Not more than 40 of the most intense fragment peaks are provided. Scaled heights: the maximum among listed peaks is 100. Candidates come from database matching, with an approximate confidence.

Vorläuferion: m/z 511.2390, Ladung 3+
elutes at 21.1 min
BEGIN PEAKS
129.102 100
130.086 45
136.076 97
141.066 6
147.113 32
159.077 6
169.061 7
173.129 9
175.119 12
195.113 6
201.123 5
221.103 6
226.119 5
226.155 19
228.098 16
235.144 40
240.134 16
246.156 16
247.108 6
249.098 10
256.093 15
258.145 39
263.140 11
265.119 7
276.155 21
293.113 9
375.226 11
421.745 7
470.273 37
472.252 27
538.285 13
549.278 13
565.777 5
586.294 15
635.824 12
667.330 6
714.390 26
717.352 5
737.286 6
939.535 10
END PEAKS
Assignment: (+26)-DNQHTDKEYVEK
Certainty: 85%
Modified residues: an acetaldehyde adduct on the N-terminus | Calculated mass: 1530.6951 Da | Error: +0.1 ppm | Explained intensity: 63% | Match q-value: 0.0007 | Taxon: Treponema denticola | Neutral mass: 1530.695 Da | Order taken from the database: D1-N2, Q3-D6
Interpreted peaks: 129.102 y1-H2O | 130.086 y1-NH3 | 136.076 immonium Y | 147.113 y1 | 228.098 a2 | 235.144 int(YV-CO) | 256.093 b2 | 258.145 y2-H2O | 263.140 int(YV) | 265.119 int(EY-CO) | 276.155 y2 | 293.113 int(EY) | 375.226 y3 | 538.285 y4 | 565.777 y9-H2O 2+ | 667.330 y5 | 737.286 b6

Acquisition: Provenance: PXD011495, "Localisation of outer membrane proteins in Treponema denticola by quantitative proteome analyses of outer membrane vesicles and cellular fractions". organism=Treponema denticola ATCC 35405. Sample details: strain: ATCC 35405. Digestion: trypsin. Instrument = Q Exactive.